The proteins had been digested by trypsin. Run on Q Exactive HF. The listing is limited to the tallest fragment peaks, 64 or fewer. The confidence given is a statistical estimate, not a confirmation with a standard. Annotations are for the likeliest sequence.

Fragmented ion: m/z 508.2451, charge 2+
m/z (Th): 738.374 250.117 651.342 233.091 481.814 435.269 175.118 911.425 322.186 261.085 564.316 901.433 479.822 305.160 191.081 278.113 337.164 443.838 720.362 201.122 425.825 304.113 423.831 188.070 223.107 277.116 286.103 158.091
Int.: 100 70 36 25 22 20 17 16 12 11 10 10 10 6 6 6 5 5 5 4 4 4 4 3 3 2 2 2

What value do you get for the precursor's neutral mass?
The value is 1014.476 Da, the product of (m/z − 1.00728) and 2.

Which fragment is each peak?
y6 (738.374), a2 (250.117), y5 (651.342), y3 (435.269), y1 (175.118), y2 (322.186), b2-NH3 (261.085), y4 (564.316), y7 (901.433), y2-NH3 (305.160), b2 (278.113), y6-H2O (720.362), int(SSE) (304.113), int(SSE-H2O) (286.103), y1-NH3 (158.091)

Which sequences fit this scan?
  NYSSELFR, probability 99%

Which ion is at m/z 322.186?
Peak m/z 322.186 -> y2: the last 2 residues (FR), charge 1+.

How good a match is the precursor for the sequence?
The computed m/z is 508.2458; the error is therefore -1.4 ppm.

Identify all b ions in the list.
b2.